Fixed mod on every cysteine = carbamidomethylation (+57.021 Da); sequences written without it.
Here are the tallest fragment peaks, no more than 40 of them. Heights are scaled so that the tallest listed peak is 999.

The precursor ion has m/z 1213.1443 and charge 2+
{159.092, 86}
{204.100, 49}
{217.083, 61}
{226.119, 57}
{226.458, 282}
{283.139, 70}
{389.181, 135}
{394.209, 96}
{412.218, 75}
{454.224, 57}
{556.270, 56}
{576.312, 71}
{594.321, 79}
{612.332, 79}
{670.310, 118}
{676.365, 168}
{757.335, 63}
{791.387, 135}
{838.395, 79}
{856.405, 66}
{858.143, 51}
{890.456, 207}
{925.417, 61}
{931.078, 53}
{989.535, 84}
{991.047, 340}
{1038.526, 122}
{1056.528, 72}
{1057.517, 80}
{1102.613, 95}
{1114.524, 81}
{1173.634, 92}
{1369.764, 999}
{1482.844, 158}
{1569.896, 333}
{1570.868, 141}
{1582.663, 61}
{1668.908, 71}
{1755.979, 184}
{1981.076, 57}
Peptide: LDSEPGASVSLPVALVVDGANVTSK
Chance of being right: 99%
PTMs: none
Elemental formula: C105H177N27O38
Bond coverage: 12 of 24
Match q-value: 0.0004
Neutral mass: 2424.274 Da
Assignments:
- 676.365: y7
- 791.387: y8
- 890.456: y9
- 989.535: y10
- 1102.613: y11
- 1173.634: y12
- 1369.764: y14
- 1482.844: y15
- 1569.896: y16
- 1755.979: y18
- 1981.076: y21
- 991.047: y21^2
- 670.310: b7
- 757.335: b8
- 856.405: b9
- 1056.528: b11
- 838.395: b9-H2O
- 925.417: b10-H2O
- 1038.526: b11-H2O
- 217.083: internal SE
- 226.119: internal PGA
- 412.218: internal PGASV

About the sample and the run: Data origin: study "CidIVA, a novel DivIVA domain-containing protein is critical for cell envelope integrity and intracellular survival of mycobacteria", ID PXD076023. The sample: organism: Mycobacterium smegmatis; material: cell lysate immunoprecipitate; treatment: anti-FLAG pull-down; time: 12 h growth. Digestion was done with trypsin. The instrument in this experiment was orbitrap; ions were fragmented by HCD.